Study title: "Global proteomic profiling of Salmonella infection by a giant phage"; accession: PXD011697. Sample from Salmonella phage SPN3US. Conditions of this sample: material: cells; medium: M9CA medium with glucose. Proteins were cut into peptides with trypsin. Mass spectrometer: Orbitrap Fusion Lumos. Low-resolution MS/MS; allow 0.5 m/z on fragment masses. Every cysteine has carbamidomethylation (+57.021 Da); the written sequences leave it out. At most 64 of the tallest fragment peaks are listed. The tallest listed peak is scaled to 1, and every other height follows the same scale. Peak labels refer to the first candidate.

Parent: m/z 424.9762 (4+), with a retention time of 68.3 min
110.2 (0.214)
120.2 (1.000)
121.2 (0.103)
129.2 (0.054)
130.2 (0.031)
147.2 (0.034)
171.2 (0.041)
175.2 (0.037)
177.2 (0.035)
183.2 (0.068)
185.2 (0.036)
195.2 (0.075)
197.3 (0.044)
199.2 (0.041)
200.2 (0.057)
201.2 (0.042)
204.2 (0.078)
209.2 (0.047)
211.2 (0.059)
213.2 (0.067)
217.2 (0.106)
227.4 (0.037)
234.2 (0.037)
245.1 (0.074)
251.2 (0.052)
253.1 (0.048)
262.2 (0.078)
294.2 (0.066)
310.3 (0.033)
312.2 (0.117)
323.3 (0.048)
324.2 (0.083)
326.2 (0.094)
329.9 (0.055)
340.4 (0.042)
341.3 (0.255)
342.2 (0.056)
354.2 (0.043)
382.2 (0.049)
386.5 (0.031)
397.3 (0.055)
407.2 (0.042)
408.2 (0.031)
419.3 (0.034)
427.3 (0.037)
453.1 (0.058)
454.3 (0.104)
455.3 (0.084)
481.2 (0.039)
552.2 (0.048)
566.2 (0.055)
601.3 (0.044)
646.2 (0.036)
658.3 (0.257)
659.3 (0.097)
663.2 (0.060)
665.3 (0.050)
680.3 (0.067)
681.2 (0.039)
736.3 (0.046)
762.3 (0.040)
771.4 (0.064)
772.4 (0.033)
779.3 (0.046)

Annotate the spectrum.
120.2	imm F
658.3	y6
341.3	y3
110.2	imm H
454.3	y4
659.3	y6 M+1
324.2	y3-NH3
204.2	y2
262.2	b2
245.1	b2-NH3
771.4	y7
601.3	y5
147.2	y1
772.4	y7 M+1

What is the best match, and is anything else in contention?
FNLAHDEVLGFIHGK
Confidence in the match: 99%